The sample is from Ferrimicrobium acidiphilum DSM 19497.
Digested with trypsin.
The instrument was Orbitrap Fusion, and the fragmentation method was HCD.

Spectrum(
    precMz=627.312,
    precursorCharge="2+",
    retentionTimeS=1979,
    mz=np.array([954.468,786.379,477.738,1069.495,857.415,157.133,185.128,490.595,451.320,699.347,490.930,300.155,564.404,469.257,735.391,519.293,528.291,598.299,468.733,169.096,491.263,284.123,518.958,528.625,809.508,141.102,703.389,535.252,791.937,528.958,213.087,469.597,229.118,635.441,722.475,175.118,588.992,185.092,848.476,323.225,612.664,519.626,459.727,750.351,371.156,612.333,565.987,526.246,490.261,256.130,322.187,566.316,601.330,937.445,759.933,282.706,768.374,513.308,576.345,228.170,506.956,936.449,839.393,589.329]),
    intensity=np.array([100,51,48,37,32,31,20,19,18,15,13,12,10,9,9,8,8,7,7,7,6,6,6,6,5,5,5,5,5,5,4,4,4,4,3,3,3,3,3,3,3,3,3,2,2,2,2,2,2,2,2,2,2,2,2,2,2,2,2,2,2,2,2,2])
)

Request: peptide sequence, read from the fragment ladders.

Precursor neutral mass is 1252.609 Da (m/z 627.312, charge state 2+).

Take water plus a proton (19.018) as the start and read the y series from the C-terminus:
y1 175.118: +156.100 = R
y2 322.187: +147.069 = F
y3 469.257: +147.070 = F
y4 598.299: +129.042 = E
y5 699.347: +101.048 = T
y6 786.379: +87.032 = S
y7 857.415: +71.036 = A
y8 954.468: +97.053 = P
y9 1069.495: +115.027 = D
Intact peptide (MH+) less the final y ion: 184.12 = a gap (could be A + L/I, in either order)

Here is the b series, read from the N-terminus and starting from a proton (1.007):
b2 185.128: +184.121 = a gap (could be A + L/I, in either order)
b3 300.155: +115.027 = D

Together the steps give {184.121}DPASTEFFR, with each open stretch written as its mass.

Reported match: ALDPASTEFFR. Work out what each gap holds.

184.121 Da is AL, whose residues add up to 184.121.
Its calculated mass is 1252.609 Da, and the precursor gives 1252.609.

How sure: 0.99
Fragment annotation:
175.118: y1
322.187: y2
469.257: y3
598.299: y4
699.347: y5
786.379: y6
857.415: y7
954.468: y8
477.738: y8²⁺
1069.495: y9
535.252: y9²⁺
185.128: b2
300.155: b3
768.374: y6-H2O
936.449: y8-H2O
937.445: y8-NH3
468.733: y8-H2O²⁺
526.246: y9-H2O²⁺
157.133: a2
141.102: PA-CO internal
169.096: PA internal
185.092: DP-CO internal
213.087: DP internal
229.118: LD internal
256.130: PAS internal
284.123: DPA internal
371.156: DPAS internal